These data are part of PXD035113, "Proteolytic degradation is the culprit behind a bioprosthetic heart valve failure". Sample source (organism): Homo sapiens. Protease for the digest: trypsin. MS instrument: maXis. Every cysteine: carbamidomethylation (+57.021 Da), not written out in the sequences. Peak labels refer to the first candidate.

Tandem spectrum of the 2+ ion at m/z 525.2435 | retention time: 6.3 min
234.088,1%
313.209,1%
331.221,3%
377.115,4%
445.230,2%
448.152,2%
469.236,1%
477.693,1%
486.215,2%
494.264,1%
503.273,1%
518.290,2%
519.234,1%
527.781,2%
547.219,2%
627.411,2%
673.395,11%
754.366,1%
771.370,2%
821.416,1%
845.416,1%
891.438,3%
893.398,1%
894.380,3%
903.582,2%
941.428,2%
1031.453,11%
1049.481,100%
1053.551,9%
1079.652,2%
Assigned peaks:
331.221  y2 +RR
503.273  y4 +GD
445.230  y8^2
377.115  b3 +CTD
448.152  b4 +A
547.219  b5 +V
313.209  y2-18
771.370  y7-17
234.088  a2
1049.481  precursor
Peptide: CTDAVGDRR
Certainty: 90%
Not ruled out: none in contention
PTMs: only the fixed ones | Theoretical neutral mass: 1048.4720 Da | Error: +0.4 ppm | Bond coverage: 5 of 8 | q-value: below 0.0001 | Organism: Homo sapiens | Precursor neutral mass: 1048.472 Da